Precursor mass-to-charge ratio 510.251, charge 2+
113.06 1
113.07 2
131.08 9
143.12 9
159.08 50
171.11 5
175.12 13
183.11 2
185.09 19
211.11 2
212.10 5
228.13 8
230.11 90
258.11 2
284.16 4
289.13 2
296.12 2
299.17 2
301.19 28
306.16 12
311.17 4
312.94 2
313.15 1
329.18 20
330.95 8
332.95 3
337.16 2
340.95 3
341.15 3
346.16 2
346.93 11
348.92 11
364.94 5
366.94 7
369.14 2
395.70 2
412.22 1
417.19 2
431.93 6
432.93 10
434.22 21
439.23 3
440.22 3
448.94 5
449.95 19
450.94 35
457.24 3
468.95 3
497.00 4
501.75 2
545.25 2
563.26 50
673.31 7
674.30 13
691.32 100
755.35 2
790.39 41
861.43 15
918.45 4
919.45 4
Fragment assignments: 131.08 is a2, 143.12 is internal AV-CO, 159.08 is b2, 171.11 is internal AV, 175.12 is y1, 212.10 is b3-H2O, 228.13 is internal VQ, 230.11 is b3, 258.11 is internal QE, 289.13 is y2-NH3, 299.17 is internal AVQ, 301.19 is a4, 306.16 is y2, 311.17 is b4-H2O, 329.18 is b4, 337.16 is y5-H2O 2+, 346.16 is y5 2+, 395.70 is y6 2+, 417.19 is y3-NH3, 434.22 is y3, 439.23 is b5-H2O, 440.22 is b5-NH3, 457.24 is b5, 545.25 is y4-H2O, 563.26 is y4, 673.31 is y5-H2O, 674.30 is y5-NH3, 691.32 is y5, 790.39 is y6, 861.43 is y7, 918.45 is y8
Assignment: TGAVQEQMR (confidence 99%)
PTMs: none
Formula: C40H70N14O15S
Calculated monoisotopic mass: 1018.4866 Da
Precursor neutral mass: 1018.487 Da
Stretches of unproven order: none

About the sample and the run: The sample was sourced from Homo sapiens. Fragmentation used: HCD.